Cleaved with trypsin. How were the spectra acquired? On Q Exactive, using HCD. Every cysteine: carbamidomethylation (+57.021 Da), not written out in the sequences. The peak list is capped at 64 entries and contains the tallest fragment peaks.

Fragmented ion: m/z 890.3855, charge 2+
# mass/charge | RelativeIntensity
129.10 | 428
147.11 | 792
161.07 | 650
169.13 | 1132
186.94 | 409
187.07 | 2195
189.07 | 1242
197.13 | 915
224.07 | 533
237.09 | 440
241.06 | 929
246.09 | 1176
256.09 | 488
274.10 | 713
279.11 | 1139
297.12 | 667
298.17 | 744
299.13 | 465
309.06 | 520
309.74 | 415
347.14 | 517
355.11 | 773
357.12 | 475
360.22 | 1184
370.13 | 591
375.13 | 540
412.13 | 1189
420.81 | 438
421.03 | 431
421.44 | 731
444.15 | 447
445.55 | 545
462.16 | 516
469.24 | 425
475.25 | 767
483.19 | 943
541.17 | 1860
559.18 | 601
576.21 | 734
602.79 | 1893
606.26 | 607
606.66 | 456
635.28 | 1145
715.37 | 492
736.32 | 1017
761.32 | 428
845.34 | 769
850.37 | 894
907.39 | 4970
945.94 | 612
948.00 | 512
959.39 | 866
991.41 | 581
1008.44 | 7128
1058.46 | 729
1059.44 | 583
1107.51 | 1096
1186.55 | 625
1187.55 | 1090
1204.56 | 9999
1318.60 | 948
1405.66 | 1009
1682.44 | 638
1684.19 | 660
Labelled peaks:
129.10  y1-H2O
147.11  y1
161.07  a2
169.13  PV-CO internal
187.07  GE internal
189.07  b2
197.13  PV internal
246.09  b3
256.09  GES-H2O internal
274.10  GES internal
298.17  PVT internal
299.13  SNP internal
347.14  a4
357.12  b4-H2O
360.22  y3
375.13  b4
444.15  b5-H2O
462.16  b5
469.24  PVTGN internal
475.25  y4
559.18  b6-NH3
576.21  b6
602.79  y11++
635.28  y5
736.32  y6
850.37  y7
907.39  y8
991.41  y9-NH3
1008.44  y9
1107.51  y10
1186.55  y11-H2O
1187.55  y11-NH3
1204.56  y11
1318.60  y12
Possible peptides:
1) GMGESNPVTGNTCDNVK (0.99)
Calculated monoisotopic mass: 1778.7563 Da
Precursor mass error: +0.1 ppm
Share of listed intensity explained: 70%
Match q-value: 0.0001
Precursor neutral mass: 1778.756 Da